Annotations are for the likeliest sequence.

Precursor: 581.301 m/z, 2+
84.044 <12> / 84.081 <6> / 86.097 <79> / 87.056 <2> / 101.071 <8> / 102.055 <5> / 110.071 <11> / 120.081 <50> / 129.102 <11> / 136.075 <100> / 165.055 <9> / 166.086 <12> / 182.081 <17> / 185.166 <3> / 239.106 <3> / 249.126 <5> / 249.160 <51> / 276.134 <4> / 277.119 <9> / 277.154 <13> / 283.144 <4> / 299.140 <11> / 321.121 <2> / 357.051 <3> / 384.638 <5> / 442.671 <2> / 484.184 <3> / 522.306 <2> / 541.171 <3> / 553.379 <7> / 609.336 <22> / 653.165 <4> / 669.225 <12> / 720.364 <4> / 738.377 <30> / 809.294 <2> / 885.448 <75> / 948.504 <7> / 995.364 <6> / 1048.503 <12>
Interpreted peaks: y1 (166.086); y4 (522.306); y5 (609.336); y6 (738.377); y7 (885.448); y8 (1048.503); b2 (277.154); y2-H2O (249.126); y6-H2O (720.364); a2 (249.160); internal FE (277.119); imm(E-H2O) (84.044); imm(L/I) (86.097); imm(E) (102.055); imm(F) (120.081); imm(Y) (136.075)
Likeliest peptide: LYFESVRTF 99%
Share of listed intensity explained: 77% | Backbone bonds with an ion: 6 of 8 | Species: Homo sapiens | Neutral mass: 1160.587 Da | Residues whose order the peaks leave open: V6-T8

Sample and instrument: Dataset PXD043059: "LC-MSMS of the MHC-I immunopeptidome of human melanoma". Sample: Homo sapiens. The sample: extract: MHC class I immunoprecipitated peptides. Protease digestion: not performed. The spectra were recorded on orbitrap.